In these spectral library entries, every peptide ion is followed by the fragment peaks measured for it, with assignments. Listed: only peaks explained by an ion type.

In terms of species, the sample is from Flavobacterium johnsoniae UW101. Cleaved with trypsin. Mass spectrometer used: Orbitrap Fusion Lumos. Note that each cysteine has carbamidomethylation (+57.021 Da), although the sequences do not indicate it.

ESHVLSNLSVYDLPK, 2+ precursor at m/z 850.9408
147.1116   19% y1; 209.1384   17% HV-CO internal; 226.1537   18% y2-H2O; 237.1334   13% HV internal; 244.1644   89% y2; 279.0967   7% YD internal
315.1655   13% LSN internal; 324.1659   6% SHV internal; 336.1288   70% b3-H2O; 354.1389   100% b3; 357.2484   12% y3; 425.2124   14% a4
435.1969   21% b4-H2O; 453.2071   40% b4; 472.2740   11% y4; 548.2803   7% b5-H2O; 566.2899   15% b5; 635.3396   10% y5
653.3218   9% b6; 734.4064   6% y6; 786.4313   11% y14²⁺; 862.4390   8% b8-H2O; 949.4685   12% b9-H2O; 967.4760   7% b9
1048.5400   8% b10-H2O; 1135.5986   11% y10; 1248.6758   15% y11; 1347.7366   8% y12
Probability correct: 0.99

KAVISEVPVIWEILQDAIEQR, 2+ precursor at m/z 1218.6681
175.1177   5% y1; 200.1380   4% b2; 271.2112   4% a3; 281.1956   9% b3-H2O; 299.2063   15% b3; 303.1759   14% y2
310.2111   4% PVI internal; 316.1487   5% SEV internal; 384.2950   8% a4; 412.2897   13% b4; 429.2322   7% VISE internal; 432.2178   4% y3
499.3211   4% b5; 600.3682   5% a6; 610.3527   6% b6-H2O; 616.3380   39% y5; 625.3316   6% PVIWE internal; 628.3633   21% b6
699.4359   12% a7; 709.4202   4% b7-H2O; 727.4308   25% b7; 731.3645   6% y6; 738.4151   5% PVIWEI internal; 859.4220   5% y7
972.5051   9% y8; 1085.5883   10% y9; 1214.6304   9% y10; 1400.7075   22% y11; 1513.7905   11% y12; 1612.8580   5% y13
1692.8923   4% y14-NH3; 1709.9098   100% y14; 1808.9764   11% y15; 1938.0187   3% y16
Probability correct: 0.99

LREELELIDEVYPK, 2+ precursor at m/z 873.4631
147.1117   22% y1; 226.1537   20% y2-H2O; 229.1172   6% ID internal; 233.1275   4% YP-CO internal; 244.1643   100% y2; 245.0757   9% DE internal
253.1642   6% b2-NH3; 261.1220   4% YP internal; 342.1998   3% LID internal; 358.1587   3% IDE internal; 399.2326   3% b3; 407.2272   22% y3
442.2458   4% b7²⁺; 500.2818   3% a4; 511.2493   4% b4-NH3; 528.2748   6% b4; 556.3013   4% b9²⁺; 624.3322   3% b5-NH3
641.3577   6% b5; 742.4026   3% a6; 753.3747   6% b6-NH3; 770.3995   26% b6; 855.4882   5% a7; 866.4584   4% b7-NH3
883.4828   35% b7; 968.5701   4% a8; 996.5662   13% b8; 1111.5913   75% b9; 1212.6382   14% a10; 1240.6324   74% b10
1311.7059   22% a11; 1339.7020   23% b11; 1474.7659   44% a12; 1502.7616   21% b12
Probability correct: 0.99

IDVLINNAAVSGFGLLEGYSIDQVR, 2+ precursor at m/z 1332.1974
175.1177   18% y1; 213.1585   7% VL internal; 227.1742   8% LI internal; 229.0918   9% NN internal; 229.1168   20% b2; 300.1287   16% NNA internal
328.1849   95% b3; 371.1651   13% NNAA internal; 402.2437   70% y3; 413.2115   8% INNA internal; 413.2737   16% a4; 441.2685   41% b4
517.2698   19% y4; 554.3506   7% b5; 630.3542   7% y5; 717.3848   30% y6; 765.4106   8% b7-NH3; 836.4474   11% b8-NH3
853.4732   11% b8; 880.4477   10% y7; 907.4833   8% b9-NH3; 937.4679   71% y8; 1066.5103   34% y9; 1179.5923   34% y10
1292.6765   11% y11; 1349.6969   48% y12; 1496.7637   17% y13; 1553.7836   40% y14; 1640.8148   100% y15; 1739.8837   36% y16
1810.9187   30% y17; 1881.9541   14% y18; 1995.9965   8% y19
Probability correct: 0.99